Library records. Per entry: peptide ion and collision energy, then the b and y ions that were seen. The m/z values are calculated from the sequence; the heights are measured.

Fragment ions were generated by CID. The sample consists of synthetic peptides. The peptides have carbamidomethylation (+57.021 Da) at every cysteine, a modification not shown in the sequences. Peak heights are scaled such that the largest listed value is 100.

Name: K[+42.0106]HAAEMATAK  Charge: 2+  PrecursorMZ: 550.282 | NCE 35
218.150 4 y2
308.172 72 b2
319.198 4 y3
361.181 5 y7++
379.209 19 b3
390.235 3 y4
391.187 1 b7++
441.711 4 b8++
450.246 6 b4
465.229 23 y9++
477.229 2 b9++
521.275 11 y5
579.289 8 b5
650.318 9 y6
710.329 37 b6
721.355 29 y7
781.366 7 b7
792.392 100 y8
882.414 6 b8
929.451 7 y9
953.451 11 b9

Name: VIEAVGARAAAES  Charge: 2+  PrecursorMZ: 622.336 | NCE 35
213.160 3 b2
235.092 4 y2
306.130 13 y3
342.202 3 b3
377.167 2 y4
413.239 9 b4
434.256 2 b9++
448.204 5 y5
469.775 10 b10++
505.293 15 b11++
512.308 19 b5
516.259 3 y11++
569.814 100 b12++
604.305 9 y6
640.366 4 b7
675.342 7 y7
732.363 38 y8
796.468 11 b8
831.432 8 y9
867.505 9 b9
902.469 5 y10
938.542 63 b10
1009.579 28 b11
1031.512 8 y11

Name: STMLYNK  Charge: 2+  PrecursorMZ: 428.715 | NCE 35
147.113 8 y1
189.087 29 b2
261.156 5 y2
320.127 9 b3
334.675 16 y5++
385.199 8 y6++
424.219 7 y3
433.212 3 b4
537.303 36 y4
596.275 4 b5
668.344 100 y5
710.318 8 b6

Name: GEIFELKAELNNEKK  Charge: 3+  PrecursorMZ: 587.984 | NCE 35
275.208 6 y2
300.155 1 b3
316.672 1 y5++
373.214 8 y6++
404.250 2 y3
409.226 2 b7++
437.735 2 y7++
444.745 2 b8++
447.224 1 b4
473.254 11 y8++
509.266 5 b9++
518.293 7 y4
537.301 3 y9++
565.808 12 b10++
576.266 20 b5
622.830 1 b11++
632.336 19 y5
658.364 3 y11++
679.851 4 b12++
689.350 5 b6
731.899 3 y12++
744.372 12 b13++
745.420 19 y6
788.441 9 y13++
808.420 4 b14++
817.445 100 b7
874.463 15 y7
888.483 7 b8
945.500 10 y8
1017.525 9 b9
1130.609 2 b10